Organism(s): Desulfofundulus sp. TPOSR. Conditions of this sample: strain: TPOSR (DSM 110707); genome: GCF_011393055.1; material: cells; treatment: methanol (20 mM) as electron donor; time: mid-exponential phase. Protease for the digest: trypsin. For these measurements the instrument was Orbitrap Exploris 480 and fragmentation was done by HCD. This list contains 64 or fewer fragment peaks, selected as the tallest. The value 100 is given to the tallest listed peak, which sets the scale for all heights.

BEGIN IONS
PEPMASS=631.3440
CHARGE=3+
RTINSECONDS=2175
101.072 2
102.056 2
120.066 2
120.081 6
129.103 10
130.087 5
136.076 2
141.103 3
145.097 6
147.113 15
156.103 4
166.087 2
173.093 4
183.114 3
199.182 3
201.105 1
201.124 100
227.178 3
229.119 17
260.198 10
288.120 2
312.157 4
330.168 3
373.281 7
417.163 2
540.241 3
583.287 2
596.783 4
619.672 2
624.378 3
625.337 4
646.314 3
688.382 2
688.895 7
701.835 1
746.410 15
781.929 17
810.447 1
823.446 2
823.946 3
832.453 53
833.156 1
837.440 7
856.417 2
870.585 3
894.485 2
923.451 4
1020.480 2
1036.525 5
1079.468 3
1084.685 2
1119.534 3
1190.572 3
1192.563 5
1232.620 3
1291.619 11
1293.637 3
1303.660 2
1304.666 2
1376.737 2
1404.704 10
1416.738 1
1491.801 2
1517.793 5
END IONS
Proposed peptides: {"DITADEYVDRELVLIK": 0.99}
Mods: none | Elemental formula: C84H138N20O29 | Calculated mass: 1890.9939 Da | Explained intensity: 73% | Observed mass: 1891.010 Da | Specificity: one end was not made by the enzyme | Residues whose order the peaks leave open: D1-I2, V8-D9, R10-V13
Peak annotations: 147.113: y1 | 260.198: y2 | 373.281: y3 | 870.585: y7 | 1084.685: y9 | 624.378: y10^2+ | 688.895: y11^2+ | 1491.801: y12 | 746.410: y12^2+ | 781.929: y13^2+ | 832.453: y14^2+ | 229.119: b2 | 330.168: b3 | 129.103: y1-H2O | 130.087: y1-NH3 | 823.446: y14-H2O^2+ | 823.946: y14-NH3^2+ | 312.157: b3-H2O | 701.835: b12-H2O^2+ | 201.124: a2 | 625.337: precursor-H2O^3+ | 145.097: internal TA-CO | 173.093: internal TA | 199.182: internal LI-CO | 227.178: internal LI | 288.120: internal TAD | 417.163: internal TADE | 102.056: imm. E | 136.076: imm. Y